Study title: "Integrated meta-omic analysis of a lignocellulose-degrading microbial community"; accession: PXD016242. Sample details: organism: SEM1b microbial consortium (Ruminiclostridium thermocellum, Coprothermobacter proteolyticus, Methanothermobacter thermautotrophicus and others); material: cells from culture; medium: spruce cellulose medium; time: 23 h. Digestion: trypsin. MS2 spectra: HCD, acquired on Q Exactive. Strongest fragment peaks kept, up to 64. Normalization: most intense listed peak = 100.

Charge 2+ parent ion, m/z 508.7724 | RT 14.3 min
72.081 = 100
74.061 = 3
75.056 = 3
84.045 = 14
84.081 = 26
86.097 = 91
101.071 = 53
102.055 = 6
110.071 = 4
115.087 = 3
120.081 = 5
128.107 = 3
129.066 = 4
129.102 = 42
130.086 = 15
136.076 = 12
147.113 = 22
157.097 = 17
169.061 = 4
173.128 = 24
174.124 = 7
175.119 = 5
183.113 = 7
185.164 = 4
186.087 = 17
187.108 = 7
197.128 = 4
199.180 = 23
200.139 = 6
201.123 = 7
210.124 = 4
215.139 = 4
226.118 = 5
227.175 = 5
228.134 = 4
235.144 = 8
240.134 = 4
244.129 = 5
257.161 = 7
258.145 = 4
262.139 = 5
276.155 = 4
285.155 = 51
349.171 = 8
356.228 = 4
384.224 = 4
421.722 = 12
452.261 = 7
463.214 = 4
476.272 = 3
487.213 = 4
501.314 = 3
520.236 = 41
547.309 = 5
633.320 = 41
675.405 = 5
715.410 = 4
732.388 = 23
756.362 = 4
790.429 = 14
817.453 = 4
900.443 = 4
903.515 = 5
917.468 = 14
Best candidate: VGQVIGNSDK, secure, 99%
Mods: none; Molecular formula: C42H73N13O16; Error: +0.4 ppm; Protein match: Ion-translocating oxidoreductase complex subunit C (rnfC, A3DI53); Species: Acetivibrio thermocellus; Neutral mass: 1015.530 Da
Ion assignments: Imm-V at 72.081; Imm-L/I at 86.097; Imm-Q at 101.071; b3 at 285.155; a2 at 129.102; y6 at 633.320; y5 at 520.236; Imm-K-NH3 at 84.081; y7 at 732.388; y1 at 147.113; b2 at 157.097; GQ internal at 186.087; y1-NH3 at 130.086; y9 at 917.468; Imm-Q-NH3 at 84.045; y8-H2O 2+ at 421.722; y3 at 349.171; a3 at 257.161; QV-CO internal at 200.139; y2 at 262.139; y2-H2O at 244.129; y4 at 463.214; y9-NH3 at 900.443; a4 at 356.228; b4 at 384.224; QV internal at 228.134